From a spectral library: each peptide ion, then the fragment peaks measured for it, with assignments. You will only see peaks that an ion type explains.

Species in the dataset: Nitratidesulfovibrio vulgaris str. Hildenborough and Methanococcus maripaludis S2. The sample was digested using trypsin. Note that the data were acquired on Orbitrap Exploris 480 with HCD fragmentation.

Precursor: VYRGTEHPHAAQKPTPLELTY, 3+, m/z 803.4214
110.071 71 imm H
136.076 113 imm Y
182.082 181 y1
265.120 58 y2-H2O
283.130 452 y2
340.188 255 int PLE
422.211 110 b7++
453.274 123 int PLEL
539.268 376 b9++
574.787 238 b10++
610.304 131 b11++
633.353 76 int PHAAQK
651.375 61 int PTPLEL
666.363 202 y12++
674.336 266 b12++
706.352 228 b6
735.401 123 y6
738.386 187 b13++
738.883 189 b13++ 13C
774.909 65 y14-NH3++
783.416 135 y14++
797.422 308 p-H2O+++
815.424 167 a7
828.431 188 b15-H2O++
837.432 382 b15++
843.416 999 b7
933.499 73 y8
942.500 157 b17++
998.508 62 b18-NH3++
1007.029 258 b18++
1063.582 257 b19++
1077.524 88 b9
1331.729 79 y12
Posterior probability: 99%

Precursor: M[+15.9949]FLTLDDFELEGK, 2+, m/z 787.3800
102.055 66 imm E
120.081 999 imm F
129.102 225 y1-H2O
147.113 76 y1
204.136 90 y2
231.115 48 b2-CH4SO
267.117 338 a2
295.112 258 b2
315.170 45 y3-H2O
333.178 53 y3
344.199 75 b3-CH4SO
408.196 291 b3
446.265 95 y4
491.234 82 b4-H2O
722.378 62 y6
755.378 46 p-CH4SO++
837.397 66 y7
952.429 199 y8
1065.517 183 y9
1166.561 400 y10
1279.647 201 y11
Posterior probability: 99%

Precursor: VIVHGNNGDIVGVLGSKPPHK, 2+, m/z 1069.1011
110.071 142 imm H
129.104 23 y1-H2O
185.165 30 a2
195.088 17 int HG
213.160 71 b2
237.136 31 int VH
266.163 45 y2-H2O
284.172 90 y2
312.230 19 b3
381.227 92 y3
421.294 86 a4
449.289 170 b4
460.269 62 y4-H2O
478.278 999 y4
506.311 65 b5
606.375 76 y5
620.356 46 b6
693.402 24 y6
734.394 71 b7
750.427 167 y7
791.423 31 b8
844.958 100 y17++
863.511 173 y8
904.491 49 y18-H2O++
904.982 77 y18-NH3++
906.444 204 b9
913.490 539 y18++
954.031 19 y19-H2O++
954.517 53 y19-NH3++
962.594 32 y9
963.027 293 y19++
987.529 24 b20-NH3++
996.049 131 b20++
1019.576 293 y20++
1060.100 310 p-H2O++
1060.590 489 p-NH3++
1175.621 60 b12
1231.757 124 y12
1274.683 147 b13
1387.784 113 b14
1403.802 70 y14
1517.861 49 y15
1531.802 32 b16
1631.912 34 y16
1642.874 26 b17-NH3
1659.929 286 b17
1671.899 27 y17-NH3
1688.903 177 y17
1825.991 32 y18
Posterior probability: 99%

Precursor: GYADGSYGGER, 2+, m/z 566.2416
136.076 299 imm Y
159.078 23 int AD-CO
175.119 62 y1
187.072 49 int AD
193.098 999 a2
207.114 25 int YA-CO
221.093 511 b2
235.108 24 int YA
244.093 23 int ADG
292.130 102 b3
331.127 13 int ADGS
350.137 19 int YAD
361.189 35 y3
401.182 24 y4-NH3
407.156 30 b4
418.207 214 y4
533.202 18 b6-H2O
564.249 16 y5-NH3
581.270 252 y5
668.302 150 y6
725.324 651 y7
822.340 59 y8-H2O
840.352 700 y8
893.378 90 y9-H2O
911.389 778 y9
Posterior probability: 99%